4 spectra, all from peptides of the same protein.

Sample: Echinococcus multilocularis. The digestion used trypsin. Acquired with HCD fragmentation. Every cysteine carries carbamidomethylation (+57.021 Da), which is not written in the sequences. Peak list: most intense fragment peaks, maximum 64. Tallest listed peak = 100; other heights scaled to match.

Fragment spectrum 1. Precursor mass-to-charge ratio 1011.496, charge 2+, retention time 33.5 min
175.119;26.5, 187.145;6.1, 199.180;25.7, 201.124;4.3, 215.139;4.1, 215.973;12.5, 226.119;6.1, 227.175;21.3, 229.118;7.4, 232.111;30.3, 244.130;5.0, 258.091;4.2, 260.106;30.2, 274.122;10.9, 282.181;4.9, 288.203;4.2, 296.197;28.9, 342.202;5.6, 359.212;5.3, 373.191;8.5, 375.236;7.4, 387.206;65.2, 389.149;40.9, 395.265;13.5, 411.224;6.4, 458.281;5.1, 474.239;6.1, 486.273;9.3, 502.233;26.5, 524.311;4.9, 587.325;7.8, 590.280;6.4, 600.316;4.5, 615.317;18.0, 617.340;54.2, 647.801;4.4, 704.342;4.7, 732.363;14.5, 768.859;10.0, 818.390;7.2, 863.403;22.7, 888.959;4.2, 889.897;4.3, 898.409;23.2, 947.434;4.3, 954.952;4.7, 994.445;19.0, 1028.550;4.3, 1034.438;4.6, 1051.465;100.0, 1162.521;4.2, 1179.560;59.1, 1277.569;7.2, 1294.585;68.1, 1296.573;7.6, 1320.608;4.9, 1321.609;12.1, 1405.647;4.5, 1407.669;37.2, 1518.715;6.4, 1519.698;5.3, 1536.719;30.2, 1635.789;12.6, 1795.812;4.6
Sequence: LLCVEIDKGMMDNQSIR [firm]
Fragment ions:
175.119;26.5 [y1], 187.145;6.1 [?], 199.180;25.7 [a2], 201.124;4.3 [int SI], 215.139;4.1 [?], 215.973;12.5 [?], 226.119;6.1 [?], 227.175;21.3 [b2], 229.118;7.4 [int VE], 232.111;30.3 [int CV-CO], 244.130;5.0 [int DK], 258.091;4.2 [?], 260.106;30.2 [int CV], 274.122;10.9 [int LC], 282.181;4.9 [?], 288.203;4.2 [y2], 296.197;28.9 [?], 342.202;5.6 [int VEI], 359.212;5.3 [a3], 373.191;8.5 [int LCV], 375.236;7.4 [y3], 387.206;65.2 [b3], 389.149;40.9 [int CVE], 395.265;13.5 [?], 411.224;6.4 [?], 458.281;5.1 [a4], 474.239;6.1 [?], 486.273;9.3 [b4], 502.233;26.5 [int LCVE], 524.311;4.9 [?], 587.325;7.8 [a5], 590.280;6.4 [y10²⁺], 600.316;4.5 [?], 615.317;18.0 [b5], 617.340;54.2 [y5], 647.801;4.4 [y11²⁺], 704.342;4.7 [y12²⁺], 732.363;14.5 [y6], 768.859;10.0 [y13²⁺], 818.390;7.2 [y14²⁺], 863.403;22.7 [y7], 888.959;4.2 [?], 889.897;4.3 [y15-NH3²⁺], 898.409;23.2 [y15²⁺], 947.434;4.3 [?], 954.952;4.7 [y16²⁺], 994.445;19.0 [y8], 1028.550;4.3 [b9], 1034.438;4.6 [y9-NH3], 1051.465;100.0 [y9], 1162.521;4.2 [?], 1179.560;59.1 [y10], 1277.569;7.2 [y11-NH3], 1294.585;68.1 [y11], 1296.573;7.6 [?], 1320.608;4.9 [?], 1321.609;12.1 [?], 1405.647;4.5 [b12], 1407.669;37.2 [y12], 1518.715;6.4 [y13-H2O], 1519.698;5.3 [b13], 1536.719;30.2 [y13], 1635.789;12.6 [y14], 1795.812;4.6 [y15]

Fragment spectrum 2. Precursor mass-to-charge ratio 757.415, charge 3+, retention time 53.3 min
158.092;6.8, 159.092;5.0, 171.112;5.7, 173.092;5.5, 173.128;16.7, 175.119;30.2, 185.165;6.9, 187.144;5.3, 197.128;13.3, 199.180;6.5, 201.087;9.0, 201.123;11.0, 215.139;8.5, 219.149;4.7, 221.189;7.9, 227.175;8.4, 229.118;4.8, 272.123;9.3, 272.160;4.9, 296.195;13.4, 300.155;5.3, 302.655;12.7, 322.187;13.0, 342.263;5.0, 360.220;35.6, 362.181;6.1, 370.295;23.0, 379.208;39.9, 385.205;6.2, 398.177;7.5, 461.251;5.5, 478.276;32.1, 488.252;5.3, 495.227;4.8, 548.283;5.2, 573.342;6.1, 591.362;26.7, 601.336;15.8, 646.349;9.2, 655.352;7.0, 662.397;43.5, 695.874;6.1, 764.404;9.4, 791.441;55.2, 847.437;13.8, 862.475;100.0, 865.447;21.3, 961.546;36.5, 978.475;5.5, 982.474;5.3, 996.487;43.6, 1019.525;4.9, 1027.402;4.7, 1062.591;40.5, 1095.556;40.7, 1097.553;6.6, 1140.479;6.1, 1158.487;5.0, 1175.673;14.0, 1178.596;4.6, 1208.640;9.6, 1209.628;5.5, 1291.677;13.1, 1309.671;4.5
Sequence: KMDLIYTMVITVAEALVGFR [firm]
Fragment ions:
158.092;6.8 [y1-NH3], 159.092;5.0 [?], 171.112;5.7 [int VA], 173.092;5.5 [int AE-CO], 173.128;16.7 [int TV-CO], 175.119;30.2 [y1], 185.165;6.9 [?], 187.144;5.3 [int IT-CO], 197.128;13.3 [int IT-H2O], 199.180;6.5 [int LI-CO], 201.087;9.0 [int AE], 201.123;11.0 [int TV], 215.139;8.5 [int IT], 219.149;4.7 [?], 221.189;7.9 [?], 227.175;8.4 [int LI], 229.118;4.8 [int DL], 272.123;9.3 [int AEA], 272.160;4.9 [int TVA], 296.195;13.4 [?], 300.155;5.3 [int VAE], 302.655;12.7 [?], 322.187;13.0 [y2], 342.263;5.0 [?], 360.220;35.6 [?], 362.181;6.1 [y3-NH3], 370.295;23.0 [?], 379.208;39.9 [y3], 385.205;6.2 [int AEAL], 398.177;7.5 [?], 461.251;5.5 [y4-NH3], 478.276;32.1 [y4], 488.252;5.3 [b4], 495.227;4.8 [int YTMV], 548.283;5.2 [b9²⁺], 573.342;6.1 [a5], 591.362;26.7 [y5], 601.336;15.8 [b5], 646.349;9.2 [?], 655.352;7.0 [b11²⁺], 662.397;43.5 [y6], 695.874;6.1 [b12-H2O²⁺], 764.404;9.4 [b6], 791.441;55.2 [y7], 847.437;13.8 [b7-H2O], 862.475;100.0 [y8], 865.447;21.3 [b7], 961.546;36.5 [y9], 978.475;5.5 [b8-H2O], 982.474;5.3 [?], 996.487;43.6 [b8], 1019.525;4.9 [?], 1027.402;4.7 [?], 1062.591;40.5 [y10], 1095.556;40.7 [b9], 1097.553;6.6 [?], 1140.479;6.1 [?], 1158.487;5.0 [?], 1175.673;14.0 [y11], 1178.596;4.6 [?], 1208.640;9.6 [b10], 1209.628;5.5 [?], 1291.677;13.1 [b11-H2O], 1309.671;4.5 [?]

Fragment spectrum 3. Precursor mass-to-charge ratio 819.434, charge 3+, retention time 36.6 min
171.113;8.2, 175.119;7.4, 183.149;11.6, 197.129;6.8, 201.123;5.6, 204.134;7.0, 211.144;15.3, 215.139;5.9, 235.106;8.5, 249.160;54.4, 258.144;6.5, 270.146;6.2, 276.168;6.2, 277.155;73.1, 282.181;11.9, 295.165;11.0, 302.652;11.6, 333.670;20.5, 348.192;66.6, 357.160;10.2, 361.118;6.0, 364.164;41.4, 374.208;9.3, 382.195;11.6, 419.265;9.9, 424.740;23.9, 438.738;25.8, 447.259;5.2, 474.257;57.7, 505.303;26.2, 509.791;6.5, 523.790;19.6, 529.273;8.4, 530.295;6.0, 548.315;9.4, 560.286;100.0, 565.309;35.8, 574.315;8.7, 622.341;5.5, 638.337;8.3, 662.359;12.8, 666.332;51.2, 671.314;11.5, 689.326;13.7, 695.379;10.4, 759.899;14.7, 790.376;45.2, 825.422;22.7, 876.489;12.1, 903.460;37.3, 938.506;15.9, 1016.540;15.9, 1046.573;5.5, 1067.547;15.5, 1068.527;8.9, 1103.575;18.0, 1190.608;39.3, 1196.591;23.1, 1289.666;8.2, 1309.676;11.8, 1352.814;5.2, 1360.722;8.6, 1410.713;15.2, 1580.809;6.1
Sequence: GRDTVHPLAVTLEELYNGSTRK [firm]
Fragment ions:
171.113;8.2 [?], 175.119;7.4 [?], 183.149;11.6 [?], 197.129;6.8 [?], 201.123;5.6 [?], 204.134;7.0 [?], 211.144;15.3 [?], 215.139;5.9 [?], 235.106;8.5 [?], 249.160;54.4 [?], 258.144;6.5 [?], 270.146;6.2 [?], 276.168;6.2 [?], 277.155;73.1 [?], 282.181;11.9 [int PLA], 295.165;11.0 [?], 302.652;11.6 [?], 333.670;20.5 [b6²⁺], 348.192;66.6 [?], 357.160;10.2 [?], 361.118;6.0 [?], 364.164;41.4 [?], 374.208;9.3 [?], 382.195;11.6 [b7²⁺], 419.265;9.9 [?], 424.740;23.9 [?], 438.738;25.8 [b8²⁺], 447.259;5.2 [?], 474.257;57.7 [b9²⁺], 505.303;26.2 [?], 509.791;6.5 [?], 523.790;19.6 [b10²⁺], 529.273;8.4 [b5], 530.295;6.0 [?], 548.315;9.4 [y5], 560.286;100.0 [?], 565.309;35.8 [b11-H2O²⁺], 574.315;8.7 [b11²⁺], 622.341;5.5 [b12-NH3²⁺], 638.337;8.3 [a6], 662.359;12.8 [y6], 666.332;51.2 [b6], 671.314;11.5 [?], 689.326;13.7 [?], 695.379;10.4 [b13²⁺], 759.899;14.7 [b14²⁺], 790.376;45.2 [?], 825.422;22.7 [y7], 876.489;12.1 [?], 903.460;37.3 [?], 938.506;15.9 [y8], 1016.540;15.9 [?], 1046.573;5.5 [b10], 1067.547;15.5 [y9], 1068.527;8.9 [?], 1103.575;18.0 [?], 1190.608;39.3 [?], 1196.591;23.1 [y10], 1289.666;8.2 [?], 1309.676;11.8 [y11], 1352.814;5.2 [?], 1360.722;8.6 [?], 1410.713;15.2 [y12], 1580.809;6.1 [?]

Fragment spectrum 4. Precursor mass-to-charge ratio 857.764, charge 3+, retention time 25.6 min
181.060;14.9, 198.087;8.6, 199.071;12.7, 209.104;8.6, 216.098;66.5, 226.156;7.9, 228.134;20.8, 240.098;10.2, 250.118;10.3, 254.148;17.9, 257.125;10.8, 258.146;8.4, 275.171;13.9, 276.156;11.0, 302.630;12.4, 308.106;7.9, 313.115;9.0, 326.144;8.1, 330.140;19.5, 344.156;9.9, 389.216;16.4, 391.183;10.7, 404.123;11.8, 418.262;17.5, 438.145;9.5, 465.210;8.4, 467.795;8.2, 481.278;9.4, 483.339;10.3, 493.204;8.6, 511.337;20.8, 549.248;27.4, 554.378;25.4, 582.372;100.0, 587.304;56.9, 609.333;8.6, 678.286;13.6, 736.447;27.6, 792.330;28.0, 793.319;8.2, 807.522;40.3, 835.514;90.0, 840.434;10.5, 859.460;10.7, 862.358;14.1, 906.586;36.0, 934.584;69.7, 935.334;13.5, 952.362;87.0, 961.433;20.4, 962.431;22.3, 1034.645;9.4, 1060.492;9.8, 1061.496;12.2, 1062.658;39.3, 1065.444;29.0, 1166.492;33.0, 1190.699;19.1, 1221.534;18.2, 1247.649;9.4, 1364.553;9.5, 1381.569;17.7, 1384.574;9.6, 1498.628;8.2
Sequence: LRQIAPGVVQQSQTICNECNGAK [firm]
Fragment ions:
181.060;14.9 [?], 198.087;8.6 [int QS-H2O], 199.071;12.7 [?], 209.104;8.6 [?], 216.098;66.5 [int QS], 226.156;7.9 [?], 228.134;20.8 [int VQ], 240.098;10.2 [?], 250.118;10.3 [?], 254.148;17.9 [int PGV], 257.125;10.8 [int QQ], 258.146;8.4 [y3-NH3], 275.171;13.9 [y3], 276.156;11.0 [?], 302.630;12.4 [?], 308.106;7.9 [?], 313.115;9.0 [?], 326.144;8.1 [int QQS-H2O], 330.140;19.5 [?], 344.156;9.9 [int QQS], 389.216;16.4 [y4], 391.183;10.7 [?], 404.123;11.8 [int CNE], 418.262;17.5 [b8²⁺], 438.145;9.5 [?], 465.210;8.4 [?], 467.795;8.2 [b9²⁺], 481.278;9.4 [int PGVVQ], 483.339;10.3 [a4], 493.204;8.6 [?], 511.337;20.8 [b4], 549.248;27.4 [y5], 554.378;25.4 [a5], 582.372;100.0 [b5], 587.304;56.9 [?], 609.333;8.6 [int PGVVQQ], 678.286;13.6 [y6], 736.447;27.6 [b7], 792.330;28.0 [y7], 793.319;8.2 [?], 807.522;40.3 [a8], 835.514;90.0 [b8], 840.434;10.5 [?], 859.460;10.7 [?], 862.358;14.1 [?], 906.586;36.0 [a9], 934.584;69.7 [b9], 935.334;13.5 [y8-NH3], 952.362;87.0 [y8], 961.433;20.4 [?], 962.431;22.3 [?], 1034.645;9.4 [?], 1060.492;9.8 [?], 1061.496;12.2 [?], 1062.658;39.3 [?], 1065.444;29.0 [y9], 1166.492;33.0 [y10], 1190.699;19.1 [b11], 1221.534;18.2 [?], 1247.649;9.4 [?], 1364.553;9.5 [y12-NH3], 1381.569;17.7 [?], 1384.574;9.6 [?], 1498.628;8.2 [?]

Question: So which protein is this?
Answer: DnaJ subfamily A (EmuJ_000101800, A0A087VYQ3).

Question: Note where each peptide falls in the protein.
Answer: GRDTVHPLAVTLEELYNGSTRK (106-127), LRQIAPGVVQQSQTICNECNGAK (164-186), LLCVEIDKGMMDNQSIR (209-225), KMDLIYTMVITVAEALVGFR (257-276).

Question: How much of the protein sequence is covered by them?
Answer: Covered residues: 82/396 (21%).